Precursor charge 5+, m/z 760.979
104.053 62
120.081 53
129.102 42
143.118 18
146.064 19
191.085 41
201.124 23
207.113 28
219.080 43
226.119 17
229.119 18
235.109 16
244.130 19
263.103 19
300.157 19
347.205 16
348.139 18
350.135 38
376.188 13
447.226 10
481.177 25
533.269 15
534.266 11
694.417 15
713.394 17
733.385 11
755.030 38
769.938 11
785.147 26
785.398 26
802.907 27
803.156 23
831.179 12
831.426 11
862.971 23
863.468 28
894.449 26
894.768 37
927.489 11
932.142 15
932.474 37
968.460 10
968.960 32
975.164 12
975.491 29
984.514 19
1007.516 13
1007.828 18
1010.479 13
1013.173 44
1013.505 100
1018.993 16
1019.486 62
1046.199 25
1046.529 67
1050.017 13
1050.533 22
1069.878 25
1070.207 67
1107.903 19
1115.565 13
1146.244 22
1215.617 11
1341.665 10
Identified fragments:
y28(3+) 13C: 1013.505
y30(3+) 13C: 1070.207
y29(3+) 13C: 1046.529
immonium M: 104.053
immonium F: 120.081
y28(3+): 1013.173
b2: 219.080
a2: 191.085
int(SFD): 350.135
y26(3+) 13C: 932.474
y27(3+) 13C: 975.491
y16(2+) 13C: 863.468
y25(3+): 894.449
y29(3+): 1046.199
b4: 481.177
y30(3+): 1069.878
y16(2+): 862.971
int(DLA): 300.157
y18(2+): 984.514
b3-H2O: 348.139
y13(2+): 713.394
y3: 347.205
y26(3+): 932.142
y5: 533.269
int(FDL): 376.188
y19(2+): 1050.017
y20(2+): 1115.565
y27(3+): 975.164
y7: 733.385
y14(2+): 769.938
y17(2+): 927.489
y22(2+): 1215.617
int(FDLA): 447.226
Peptide candidates: {"MSFDLAVNELGGHSLMMNEGEIHLGKKESIADTAR": "very high, 99%"}
Monoisotopic mass: 3799.8332 Da
Matched intensity: 58%
Backbone bonds with an ion: 19 of 34
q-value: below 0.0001
Source protein: Ornithine carbamoyltransferase (argF, Q6LZS1)
Protein positions: 52-86
Organism: Methanococcus maripaludis
Neutral mass: 3799.859 Da

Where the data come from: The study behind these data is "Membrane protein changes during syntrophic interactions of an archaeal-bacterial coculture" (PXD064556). The study covers Nitratidesulfovibrio vulgaris str. Hildenborough and Methanococcus maripaludis S2. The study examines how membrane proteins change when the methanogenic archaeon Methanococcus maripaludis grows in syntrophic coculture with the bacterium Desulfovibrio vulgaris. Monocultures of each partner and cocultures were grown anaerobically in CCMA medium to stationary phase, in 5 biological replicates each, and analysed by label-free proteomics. Conditions of this sample: treatment: monoculture; material: whole cells; medium: CCMA medium, anaerobic, 37 °C; time: stationary phase. Digestion of the proteins employed trypsin. These are HCD spectra acquired on Orbitrap Exploris 480.